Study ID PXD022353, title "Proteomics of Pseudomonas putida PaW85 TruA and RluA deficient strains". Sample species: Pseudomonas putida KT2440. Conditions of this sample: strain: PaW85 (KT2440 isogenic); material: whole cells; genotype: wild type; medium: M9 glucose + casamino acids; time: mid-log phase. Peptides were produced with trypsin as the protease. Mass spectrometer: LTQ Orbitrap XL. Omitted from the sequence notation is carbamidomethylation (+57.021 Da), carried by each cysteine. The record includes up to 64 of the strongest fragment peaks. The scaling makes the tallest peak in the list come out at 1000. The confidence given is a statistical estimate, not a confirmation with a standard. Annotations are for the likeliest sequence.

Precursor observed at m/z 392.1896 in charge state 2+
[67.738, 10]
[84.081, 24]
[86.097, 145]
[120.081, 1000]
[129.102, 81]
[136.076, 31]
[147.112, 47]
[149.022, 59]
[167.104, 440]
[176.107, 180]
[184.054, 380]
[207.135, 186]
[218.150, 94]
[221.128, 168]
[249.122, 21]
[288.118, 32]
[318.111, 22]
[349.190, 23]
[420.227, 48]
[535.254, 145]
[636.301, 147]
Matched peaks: 84.081 K-NH3 immonium, 120.081 F immonium, 129.102 y(1)-H2O, 147.112 y(1), 218.150 y(2), 221.128 a(2), 249.122 b(2), 288.118 internal TDA, 318.111 internal DAM, 349.190 y(3), 420.227 y(4), 535.254 y(5), 636.301 y(6)
First choice: FTDAMAK
Assignment confidence: 99%
Modified residues: none; Formula: C34H54N8O11S; Share of listed intensity explained: 56%; Bonds covered: 6 of 6; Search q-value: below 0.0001